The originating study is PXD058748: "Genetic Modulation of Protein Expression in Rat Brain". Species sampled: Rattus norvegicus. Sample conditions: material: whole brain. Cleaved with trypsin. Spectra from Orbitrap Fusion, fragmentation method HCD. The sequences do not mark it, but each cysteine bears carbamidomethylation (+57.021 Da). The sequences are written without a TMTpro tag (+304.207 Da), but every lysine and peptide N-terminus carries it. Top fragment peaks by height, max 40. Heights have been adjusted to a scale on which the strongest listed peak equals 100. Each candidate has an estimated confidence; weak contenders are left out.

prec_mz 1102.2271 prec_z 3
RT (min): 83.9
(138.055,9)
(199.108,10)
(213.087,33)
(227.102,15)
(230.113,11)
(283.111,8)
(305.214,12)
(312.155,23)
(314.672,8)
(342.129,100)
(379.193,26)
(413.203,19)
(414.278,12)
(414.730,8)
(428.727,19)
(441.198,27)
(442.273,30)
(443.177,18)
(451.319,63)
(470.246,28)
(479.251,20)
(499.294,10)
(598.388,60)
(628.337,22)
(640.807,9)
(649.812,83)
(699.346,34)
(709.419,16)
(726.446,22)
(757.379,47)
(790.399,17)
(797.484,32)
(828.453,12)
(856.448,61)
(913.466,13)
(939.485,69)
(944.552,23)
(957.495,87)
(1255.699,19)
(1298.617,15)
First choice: HGEEVTPEDVLSAAM(ox)YPDVFAQFK (prob. 0.99)
Modified residues: oxidation on M15
Theoretical neutral mass: 3303.6619 Da
Precursor mass error: -0.7 ppm
Explained intensity: 95%
Bonds covered: 14 of 23
Taxon: Rattus norvegicus
Order taken from the database: P7-D9, L11-Y16, P17-V19
Ions assigned:
| m/z | ion |
|---|---|
| 199.108 | TP internal |
| 213.087 | PD internal |
| 227.102 | PE internal |
| 230.113 | SAA internal |
| 305.214 | intact tag |
| 312.155 | PDV internal |
| 314.672 | b3++ |
| 342.129 | PED internal |
| 379.193 | b4++ |
| 414.278 | a1 |
| 428.727 | b5++ |
| 441.198 | PEDV internal |
| 442.273 | b1 |
| 443.177 | TPED internal |
| 451.319 | y1 |
| 470.246 | b6-H2O++ |
| 479.251 | b6++ |
| 499.294 | b2 |
| 598.388 | y2 |
| 628.337 | b3 |
| 640.807 | b9-H2O++ |
| 649.812 | b9++ |
| 699.346 | b10++ |
| 709.419 | y3-NH3 |
| 726.446 | y3 |
| 757.379 | b4 |
| 790.399 | b12-H2O++ |
| 797.484 | y4 |
| 828.453 | a5 |
| 856.448 | b5 |
| 939.485 | b6-H2O |
| 944.552 | y5 |
| 957.495 | b6 |
| 1255.699 | y8 |
| 1298.617 | b9 |